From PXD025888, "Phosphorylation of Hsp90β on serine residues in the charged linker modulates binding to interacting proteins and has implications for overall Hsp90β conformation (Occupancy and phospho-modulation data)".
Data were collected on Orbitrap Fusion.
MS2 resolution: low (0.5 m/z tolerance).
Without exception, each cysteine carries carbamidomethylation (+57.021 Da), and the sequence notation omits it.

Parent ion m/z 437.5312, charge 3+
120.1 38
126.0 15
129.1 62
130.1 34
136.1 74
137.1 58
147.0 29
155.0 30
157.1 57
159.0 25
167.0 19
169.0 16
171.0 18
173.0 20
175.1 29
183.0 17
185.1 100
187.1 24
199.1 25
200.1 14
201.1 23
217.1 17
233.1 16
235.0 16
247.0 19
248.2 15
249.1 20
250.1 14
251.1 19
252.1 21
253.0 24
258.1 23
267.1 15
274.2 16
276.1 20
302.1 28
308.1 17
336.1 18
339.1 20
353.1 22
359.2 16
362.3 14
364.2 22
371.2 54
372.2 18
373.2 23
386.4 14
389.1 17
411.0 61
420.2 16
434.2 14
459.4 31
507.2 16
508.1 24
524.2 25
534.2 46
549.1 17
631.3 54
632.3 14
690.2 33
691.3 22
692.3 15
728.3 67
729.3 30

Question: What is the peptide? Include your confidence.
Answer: NSEHDPPYWR[+10.0083] (prob. 98%)

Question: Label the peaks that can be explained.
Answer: Y immonium 136.1, W immonium 159.0, y1-H2O 167.0, y1 185.1, y2-H2O 353.1, y2 371.2, y2 iso1 372.2, b7++ 389.1, y3 534.2, y4 631.3, y4 iso1 632.3, y5 728.3, y5 iso1 729.3

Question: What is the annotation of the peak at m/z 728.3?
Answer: mz=728.3; ion=y5; description=the last 5 residues (PPYWR), charge 1+

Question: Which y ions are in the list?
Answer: y1, y2, y3, y4 and y5.